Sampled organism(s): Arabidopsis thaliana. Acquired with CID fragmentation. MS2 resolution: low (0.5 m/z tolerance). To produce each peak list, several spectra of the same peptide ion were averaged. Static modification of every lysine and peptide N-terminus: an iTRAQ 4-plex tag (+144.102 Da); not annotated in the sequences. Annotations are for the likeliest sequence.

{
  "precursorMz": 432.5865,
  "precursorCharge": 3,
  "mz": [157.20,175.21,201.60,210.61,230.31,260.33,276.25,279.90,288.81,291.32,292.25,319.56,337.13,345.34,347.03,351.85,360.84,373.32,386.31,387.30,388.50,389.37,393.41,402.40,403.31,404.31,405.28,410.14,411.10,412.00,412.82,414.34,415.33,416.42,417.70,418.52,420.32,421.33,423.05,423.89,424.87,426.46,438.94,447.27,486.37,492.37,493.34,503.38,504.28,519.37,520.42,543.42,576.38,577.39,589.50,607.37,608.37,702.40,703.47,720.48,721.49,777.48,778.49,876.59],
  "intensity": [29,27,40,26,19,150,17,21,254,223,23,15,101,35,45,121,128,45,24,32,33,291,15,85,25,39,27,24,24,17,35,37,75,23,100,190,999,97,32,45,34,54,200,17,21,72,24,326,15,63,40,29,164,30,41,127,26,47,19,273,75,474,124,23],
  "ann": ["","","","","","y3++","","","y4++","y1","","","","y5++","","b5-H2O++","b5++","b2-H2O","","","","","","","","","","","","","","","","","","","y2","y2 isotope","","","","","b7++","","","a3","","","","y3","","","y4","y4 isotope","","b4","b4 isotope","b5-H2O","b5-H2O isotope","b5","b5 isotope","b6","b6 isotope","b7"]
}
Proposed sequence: FVESLGVEK [near certain, 99%]
Chemical formula: C54[13C]6H98N12[15N]2O17
Calculated monoisotopic mass: 1294.7376 Da
Share of listed intensity explained: 64%
From protein: Ribulose bisphosphate carboxylase/oxygenase activase, chloroplastic (RCA, P10896)
Location: 360-368